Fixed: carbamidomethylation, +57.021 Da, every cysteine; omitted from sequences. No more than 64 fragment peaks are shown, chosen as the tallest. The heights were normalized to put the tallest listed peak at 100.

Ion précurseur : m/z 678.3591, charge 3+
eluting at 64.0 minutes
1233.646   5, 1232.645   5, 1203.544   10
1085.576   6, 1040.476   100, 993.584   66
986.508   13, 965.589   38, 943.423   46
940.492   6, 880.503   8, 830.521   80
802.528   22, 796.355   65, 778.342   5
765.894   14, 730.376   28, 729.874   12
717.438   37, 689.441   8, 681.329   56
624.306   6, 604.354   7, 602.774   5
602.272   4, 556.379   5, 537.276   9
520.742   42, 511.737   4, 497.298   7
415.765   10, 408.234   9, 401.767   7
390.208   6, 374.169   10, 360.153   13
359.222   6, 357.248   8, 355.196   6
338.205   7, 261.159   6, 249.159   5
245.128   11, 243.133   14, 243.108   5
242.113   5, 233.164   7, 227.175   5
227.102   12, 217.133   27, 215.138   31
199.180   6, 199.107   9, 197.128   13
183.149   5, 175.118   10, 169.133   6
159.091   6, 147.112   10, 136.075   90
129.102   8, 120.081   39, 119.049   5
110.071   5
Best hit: GPPRPVILYPFDGSFTNR (confident, 99%)
Modified residues: none; Chemical formula: C95H141N25O25; Calculated monoisotopic mass: 2032.0530 Da; Mass error: +1.2 ppm; Intensity explained: 76%; Backbone bonds with an ion: 12 of 17; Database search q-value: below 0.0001; Observed mass: 2032.055 Da; Order taken from the database: G1-R4, P5-V6, T16-N17
Fragment annotation: y1 at 175.118, y3 at 390.208, y4 at 537.276, y5 at 624.306, y6 at 681.329, y7 at 796.355, y8 at 943.423, y9 at 1040.476, y9^2+ at 520.742, y10 at 1203.544, y10^2+ at 602.272, b4 at 408.234, b6 at 604.354, b7 at 717.438, b7^2+ at 359.222, b8 at 830.521, b8^2+ at 415.765, b9 at 993.584, b9^2+ at 497.298, y7-18 at 778.342, y9-18^2+ at 511.737, a7 at 689.441, a8 at 802.528, a9 at 965.589, int PV-28 at 169.133, int PV at 197.128, int IL-28 at 199.180, int PF-28 at 217.133, int IL at 227.175, int PF at 245.128, int PFD at 360.153, imm. F at 120.081, imm. Y at 136.075, y10^2+ isotope at 602.774

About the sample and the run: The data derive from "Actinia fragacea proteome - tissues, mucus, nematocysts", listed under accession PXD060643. Source organism: Actinia fragacea. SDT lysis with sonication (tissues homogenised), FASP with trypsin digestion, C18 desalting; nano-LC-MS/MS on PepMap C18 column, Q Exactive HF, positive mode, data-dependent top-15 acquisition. Experimental condition: material: nematocysts; extract: SDT buffer protein extract, trypsin digest. Cleaved with trypsin. Instrument: Q Exactive HF.